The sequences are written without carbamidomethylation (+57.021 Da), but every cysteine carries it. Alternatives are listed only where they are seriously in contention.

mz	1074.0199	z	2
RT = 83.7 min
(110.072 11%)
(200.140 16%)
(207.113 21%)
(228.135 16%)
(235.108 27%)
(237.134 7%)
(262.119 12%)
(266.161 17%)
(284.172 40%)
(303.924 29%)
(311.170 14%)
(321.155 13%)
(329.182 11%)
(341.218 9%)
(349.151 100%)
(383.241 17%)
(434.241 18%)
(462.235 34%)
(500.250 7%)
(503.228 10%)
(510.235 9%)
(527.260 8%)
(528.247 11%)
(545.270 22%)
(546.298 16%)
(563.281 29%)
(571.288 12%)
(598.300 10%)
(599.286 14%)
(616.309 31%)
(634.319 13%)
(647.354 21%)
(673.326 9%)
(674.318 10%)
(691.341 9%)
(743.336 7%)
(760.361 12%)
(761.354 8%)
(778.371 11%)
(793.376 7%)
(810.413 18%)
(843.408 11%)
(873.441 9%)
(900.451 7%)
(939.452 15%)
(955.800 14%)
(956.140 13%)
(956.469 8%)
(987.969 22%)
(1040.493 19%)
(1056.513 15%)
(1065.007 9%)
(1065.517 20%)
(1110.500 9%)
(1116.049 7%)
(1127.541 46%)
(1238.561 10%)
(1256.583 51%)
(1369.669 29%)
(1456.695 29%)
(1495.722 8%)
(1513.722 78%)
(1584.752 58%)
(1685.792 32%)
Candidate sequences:
1) SFNLTAGSLESTEYTYVHK: 99%
PTMs: none; Chemical formula: C96H143N23O33; Monoisotopic mass: 2146.0219 Da; Mass error: +1.6 ppm; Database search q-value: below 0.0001; Neutral mass: 2146.025 Da; Order not shown by the fragments: S1-F2, H18-K19
Fragment matches: 110.072 is immonium H; 200.140 is NL-CO internal; 207.113 is a2+; 228.135 is NL internal; 235.108 is b2+; 237.134 is VH internal; 262.119 is FN internal; 266.161 is y2-H2O+; 284.172 is y2+; 311.170 is NLT-H2O internal; 321.155 is a3+; 329.182 is NLT internal; 349.151 is b3+; 383.241 is y3+; 434.241 is a4+; 462.235 is b4+; 545.270 is b5-H2O+; 546.298 is y4+; 563.281 is b5+; 616.309 is b6-H2O+; 634.319 is b6+; 647.354 is y5+; 673.326 is b7-H2O+; 674.318 is b7-NH3+; 691.341 is b7+; 760.361 is b8-H2O+; 761.354 is b8-NH3+; 778.371 is b8+; 810.413 is y6+; 843.408 is y15++; 873.441 is b9-H2O+; 939.452 is y7+; 1040.493 is y8+; 1065.007 is p-H2O++; 1065.517 is p-NH3++; 1110.500 is y9-NH3+; 1127.541 is y9+; 1238.561 is y10-H2O+; 1256.583 is y10+; 1369.669 is y11+; 1456.695 is y12+; 1495.722 is y13-H2O+; 1513.722 is y13+; 1584.752 is y14+; 1685.792 is y15+

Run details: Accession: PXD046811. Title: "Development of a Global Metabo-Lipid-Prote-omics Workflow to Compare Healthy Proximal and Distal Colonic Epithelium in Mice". Sample from Mus musculus. Conditions of this sample: genotype: wild type; health: healthy. The protease here was trypsin. Spectra were acquired by HCD fragmentation; the instrument was Q Exactive HF-X.